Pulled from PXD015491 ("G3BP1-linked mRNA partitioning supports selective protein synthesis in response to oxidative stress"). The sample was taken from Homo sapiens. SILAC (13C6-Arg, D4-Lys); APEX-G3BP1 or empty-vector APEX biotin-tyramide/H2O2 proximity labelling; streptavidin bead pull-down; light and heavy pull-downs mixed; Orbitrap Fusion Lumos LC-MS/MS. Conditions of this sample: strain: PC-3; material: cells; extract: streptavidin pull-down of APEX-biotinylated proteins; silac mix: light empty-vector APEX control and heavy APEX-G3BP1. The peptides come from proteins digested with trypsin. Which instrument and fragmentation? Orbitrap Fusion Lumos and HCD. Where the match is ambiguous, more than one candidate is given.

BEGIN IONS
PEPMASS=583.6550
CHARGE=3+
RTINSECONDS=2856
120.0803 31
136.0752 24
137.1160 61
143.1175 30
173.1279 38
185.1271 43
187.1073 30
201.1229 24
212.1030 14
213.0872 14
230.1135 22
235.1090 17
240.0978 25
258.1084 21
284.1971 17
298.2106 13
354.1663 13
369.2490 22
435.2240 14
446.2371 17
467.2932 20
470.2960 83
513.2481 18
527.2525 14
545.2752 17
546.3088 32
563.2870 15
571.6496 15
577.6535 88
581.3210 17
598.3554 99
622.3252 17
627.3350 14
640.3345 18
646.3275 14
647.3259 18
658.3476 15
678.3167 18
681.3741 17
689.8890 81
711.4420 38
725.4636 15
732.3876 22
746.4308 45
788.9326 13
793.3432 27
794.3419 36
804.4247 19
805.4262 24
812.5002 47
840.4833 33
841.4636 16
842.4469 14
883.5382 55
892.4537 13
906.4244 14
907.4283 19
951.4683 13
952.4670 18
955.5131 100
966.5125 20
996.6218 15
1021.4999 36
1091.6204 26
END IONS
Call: QEISSLK(+8.01)DELQTALR(+10.01), confident, 99%
Chemical formula: C61[13C]12H127N15[15N]6O27; Monoisotopic mass: 1747.9435 Da; Precursor mass error: -0.2 ppm; Share of listed intensity explained: 54%; Backbone bonds with an ion: 11 of 14; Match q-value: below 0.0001; Measured neutral mass: 1747.943 Da
Annotation:
| m/z | ion |
|---|---|
| 173.1279 | internal IS-CO |
| 185.1271 | y1 |
| 201.1229 | internal IS |
| 230.1135 | a2 |
| 240.0978 | b2-H2O |
| 258.1084 | b2 |
| 298.2106 | y2 |
| 354.1663 | b3-NH3 |
| 369.2490 | y3 |
| 446.2371 | b8-H2O(2+) |
| 470.2960 | y4 |
| 527.2525 | b5-H2O |
| 546.3088 | y9(2+) |
| 577.6535 | parent-H2O(3+) |
| 598.3554 | y5 |
| 640.3345 | b11(2+) |
| 658.3476 | b6 |
| 681.3741 | y12-NH3(2+) |
| 689.8890 | y12(2+) |
| 711.4420 | y6 |
| 746.4308 | y13(2+) |
| 840.4833 | y7 |
| 892.4537 | b8-NH3 |
| 955.5131 | y8 |
| 1021.4999 | b9-NH3 |
| 1091.6204 | y9 |